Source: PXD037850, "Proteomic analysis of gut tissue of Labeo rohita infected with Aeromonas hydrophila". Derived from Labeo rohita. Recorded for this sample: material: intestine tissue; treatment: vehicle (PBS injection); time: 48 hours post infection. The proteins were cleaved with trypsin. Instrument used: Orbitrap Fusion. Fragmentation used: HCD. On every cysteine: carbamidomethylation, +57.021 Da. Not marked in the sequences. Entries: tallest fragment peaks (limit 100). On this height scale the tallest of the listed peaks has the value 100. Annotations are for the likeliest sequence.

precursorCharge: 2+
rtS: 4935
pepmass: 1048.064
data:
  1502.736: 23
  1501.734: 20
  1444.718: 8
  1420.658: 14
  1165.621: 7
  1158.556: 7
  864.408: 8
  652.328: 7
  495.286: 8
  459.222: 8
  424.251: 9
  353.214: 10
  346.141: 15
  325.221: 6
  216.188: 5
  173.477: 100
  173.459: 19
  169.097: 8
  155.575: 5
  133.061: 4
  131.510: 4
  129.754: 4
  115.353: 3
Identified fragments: b2 = 169.097, a4 = 325.221, b4 = 353.214, b5 = 424.251, b6 = 495.286, y5 = 652.328, y7 = 864.408, y12 = 1444.718, y13 = 1501.734, y13 M+1 = 1502.736
ID: APAIAAVGPIEQLPDYNSIR
Assignment confidence: 90%
Competing matches: nothing close
PTMs: none | Elemental formula: C94H151N25O29 | Backbone bonds with an ion: 8 of 19 | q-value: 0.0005 | Neutral mass: 2094.113 Da